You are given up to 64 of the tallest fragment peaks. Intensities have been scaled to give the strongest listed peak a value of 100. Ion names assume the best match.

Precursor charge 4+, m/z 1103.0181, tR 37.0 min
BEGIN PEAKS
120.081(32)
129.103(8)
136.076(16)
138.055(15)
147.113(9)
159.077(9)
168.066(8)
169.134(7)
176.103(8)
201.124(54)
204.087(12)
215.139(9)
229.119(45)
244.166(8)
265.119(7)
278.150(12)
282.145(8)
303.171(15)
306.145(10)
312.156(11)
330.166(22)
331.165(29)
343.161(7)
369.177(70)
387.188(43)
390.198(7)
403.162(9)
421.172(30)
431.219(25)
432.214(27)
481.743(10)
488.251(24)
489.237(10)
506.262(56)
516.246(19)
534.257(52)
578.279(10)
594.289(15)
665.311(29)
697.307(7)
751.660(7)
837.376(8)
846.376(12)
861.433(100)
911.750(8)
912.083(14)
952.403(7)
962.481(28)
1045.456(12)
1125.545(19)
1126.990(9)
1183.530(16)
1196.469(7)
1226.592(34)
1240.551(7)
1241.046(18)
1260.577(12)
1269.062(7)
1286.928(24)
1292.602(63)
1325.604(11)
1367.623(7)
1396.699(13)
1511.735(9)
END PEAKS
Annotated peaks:
- 120.081: immonium F
- 129.103: y1-H2O
- 136.076: immonium Y
- 147.113: y1
- 159.077: int(TG)
- 201.124: a2
- 215.139: int(LT)
- 229.119: b2
- 265.119: int(TY)
- 306.145: int(TGF)
- 312.156: b3-H2O
- 330.166: b3
- 343.161: int(LND)
- 369.177: b4-H2O
- 387.188: b4
- 390.198: y3
- 431.219: y8²⁺
- 481.743: y9²⁺
- 506.262: a5
- 516.246: b5-H2O
- 534.257: b5
- 578.279: y5
- 594.289: int(PGPLND)
- 665.311: y6
- 861.433: y8
- 962.481: y9
- 1125.545: y10
- 1183.530: b31³⁺
- 1226.592: y11
- 1292.602: y34³⁺
- 1396.699: y13
- 1511.735: y14
Putative peptide: DLTGFPGPLNDQDNEDC[Carbamidomethyl]INRHNVYIN[Deamidated]GITYTPVSSTNEK
ID confidence: possible
Could also be: DLTGFPGPLNDQDNEDC[Carbamidomethyl]INRHNVYINGITYTPVSSTNEK selected as M+1, unlikely
Neutral mass: 4408.043 Da

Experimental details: The sample was obtained from Homo sapiens. Sample details: material: blood plasma; clinical group: obesity; extract: undepleted plasma digest. The sample was digested using trypsin. The experiment used HCD for fragmentation.